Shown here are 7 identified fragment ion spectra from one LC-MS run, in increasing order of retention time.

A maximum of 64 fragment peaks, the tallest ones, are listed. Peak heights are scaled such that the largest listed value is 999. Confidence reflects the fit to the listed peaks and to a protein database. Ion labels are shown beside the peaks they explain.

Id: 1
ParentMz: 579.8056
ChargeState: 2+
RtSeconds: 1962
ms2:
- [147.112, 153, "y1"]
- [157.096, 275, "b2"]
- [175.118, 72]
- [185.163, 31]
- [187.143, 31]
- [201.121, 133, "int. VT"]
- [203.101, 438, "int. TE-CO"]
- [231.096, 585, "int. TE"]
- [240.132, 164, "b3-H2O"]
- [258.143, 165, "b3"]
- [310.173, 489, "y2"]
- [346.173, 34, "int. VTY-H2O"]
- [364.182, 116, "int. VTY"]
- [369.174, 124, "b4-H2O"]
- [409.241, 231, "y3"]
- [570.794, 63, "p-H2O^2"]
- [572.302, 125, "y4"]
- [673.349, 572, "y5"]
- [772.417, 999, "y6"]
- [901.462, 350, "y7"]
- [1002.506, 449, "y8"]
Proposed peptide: GVTEVTYVYK
How sure: 99%
Alternatives: n/a

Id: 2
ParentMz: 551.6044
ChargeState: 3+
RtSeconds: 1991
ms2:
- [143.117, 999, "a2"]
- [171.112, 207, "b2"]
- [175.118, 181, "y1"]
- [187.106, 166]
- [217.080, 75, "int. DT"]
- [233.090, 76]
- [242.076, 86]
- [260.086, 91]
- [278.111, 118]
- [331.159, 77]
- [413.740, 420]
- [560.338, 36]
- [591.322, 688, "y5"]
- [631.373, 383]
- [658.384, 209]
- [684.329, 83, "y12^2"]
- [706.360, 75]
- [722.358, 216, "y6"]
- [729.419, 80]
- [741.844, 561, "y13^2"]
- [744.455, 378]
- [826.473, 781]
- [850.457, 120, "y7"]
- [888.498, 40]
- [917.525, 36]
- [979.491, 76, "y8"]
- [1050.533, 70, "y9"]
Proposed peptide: GIDTSEAEKMPGVYR
How sure: 99%
Alternatives: n/a

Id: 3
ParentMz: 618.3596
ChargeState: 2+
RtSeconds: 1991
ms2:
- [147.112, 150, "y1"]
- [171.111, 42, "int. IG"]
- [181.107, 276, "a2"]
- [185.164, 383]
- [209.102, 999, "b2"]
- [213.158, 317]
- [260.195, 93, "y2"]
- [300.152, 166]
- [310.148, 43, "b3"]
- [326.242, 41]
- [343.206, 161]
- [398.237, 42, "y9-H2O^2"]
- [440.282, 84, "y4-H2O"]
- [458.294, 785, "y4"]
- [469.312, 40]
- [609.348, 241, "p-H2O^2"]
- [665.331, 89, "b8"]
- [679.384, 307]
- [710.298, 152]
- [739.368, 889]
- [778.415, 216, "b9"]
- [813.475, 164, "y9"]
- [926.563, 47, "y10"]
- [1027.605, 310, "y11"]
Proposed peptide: HATIGGAGIPTIK
How sure: 99%
Alternatives: n/a

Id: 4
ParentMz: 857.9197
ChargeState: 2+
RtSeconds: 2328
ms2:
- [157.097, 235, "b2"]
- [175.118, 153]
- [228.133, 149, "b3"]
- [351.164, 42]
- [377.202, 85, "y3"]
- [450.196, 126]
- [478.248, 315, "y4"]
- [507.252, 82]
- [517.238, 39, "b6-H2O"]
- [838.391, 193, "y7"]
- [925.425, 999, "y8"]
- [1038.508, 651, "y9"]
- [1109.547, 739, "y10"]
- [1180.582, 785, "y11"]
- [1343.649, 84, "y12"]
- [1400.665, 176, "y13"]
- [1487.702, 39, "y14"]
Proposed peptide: GVASGYAAISC[Carbamidomethyl]TVTTEK
How sure: 99%
Alternatives: n/a

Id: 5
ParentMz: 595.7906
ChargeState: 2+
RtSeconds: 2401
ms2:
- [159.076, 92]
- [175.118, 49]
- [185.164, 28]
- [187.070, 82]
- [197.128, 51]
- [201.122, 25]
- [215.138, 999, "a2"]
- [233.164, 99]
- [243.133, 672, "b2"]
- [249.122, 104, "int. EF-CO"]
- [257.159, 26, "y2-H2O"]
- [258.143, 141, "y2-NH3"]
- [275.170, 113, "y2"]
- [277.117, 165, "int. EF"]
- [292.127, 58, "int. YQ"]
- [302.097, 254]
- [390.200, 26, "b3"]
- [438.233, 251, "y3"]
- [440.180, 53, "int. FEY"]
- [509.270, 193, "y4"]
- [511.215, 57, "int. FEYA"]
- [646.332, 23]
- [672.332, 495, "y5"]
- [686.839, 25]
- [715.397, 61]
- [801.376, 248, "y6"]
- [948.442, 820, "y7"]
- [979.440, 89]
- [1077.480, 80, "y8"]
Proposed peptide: LEFEYAYQK
How sure: 99%
Alternatives: n/a

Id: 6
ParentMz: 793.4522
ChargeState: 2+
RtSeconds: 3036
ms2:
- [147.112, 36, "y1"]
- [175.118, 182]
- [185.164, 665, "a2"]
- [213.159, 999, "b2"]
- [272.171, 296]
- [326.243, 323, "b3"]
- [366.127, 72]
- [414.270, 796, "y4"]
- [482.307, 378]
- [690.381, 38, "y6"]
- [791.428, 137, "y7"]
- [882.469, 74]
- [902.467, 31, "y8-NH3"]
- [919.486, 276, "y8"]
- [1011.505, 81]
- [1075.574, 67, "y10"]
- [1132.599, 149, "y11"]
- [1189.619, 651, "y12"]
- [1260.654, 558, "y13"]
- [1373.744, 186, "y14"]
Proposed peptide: VIIAGGGVQTFEPAVK
How sure: 99%
Alternatives: n/a

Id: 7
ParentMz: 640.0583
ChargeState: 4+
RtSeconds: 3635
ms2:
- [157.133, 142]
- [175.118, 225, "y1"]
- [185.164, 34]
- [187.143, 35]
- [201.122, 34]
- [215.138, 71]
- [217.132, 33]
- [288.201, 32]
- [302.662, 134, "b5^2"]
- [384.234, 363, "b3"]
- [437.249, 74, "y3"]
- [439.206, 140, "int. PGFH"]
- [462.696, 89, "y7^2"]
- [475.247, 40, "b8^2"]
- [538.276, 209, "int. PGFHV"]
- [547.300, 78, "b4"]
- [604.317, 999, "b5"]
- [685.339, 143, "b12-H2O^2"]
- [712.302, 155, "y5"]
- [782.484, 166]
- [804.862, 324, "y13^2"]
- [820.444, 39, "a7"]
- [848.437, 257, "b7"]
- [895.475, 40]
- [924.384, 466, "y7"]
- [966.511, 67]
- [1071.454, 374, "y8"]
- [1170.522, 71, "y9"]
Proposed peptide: RVQYGPFTPGFHVFPDC[Carbamidomethyl]DVYR
How sure: 99%
Alternatives: n/a

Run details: The peptides result from digestion with trypsin. The mass spectrometer used for acquisition was Q Exactive.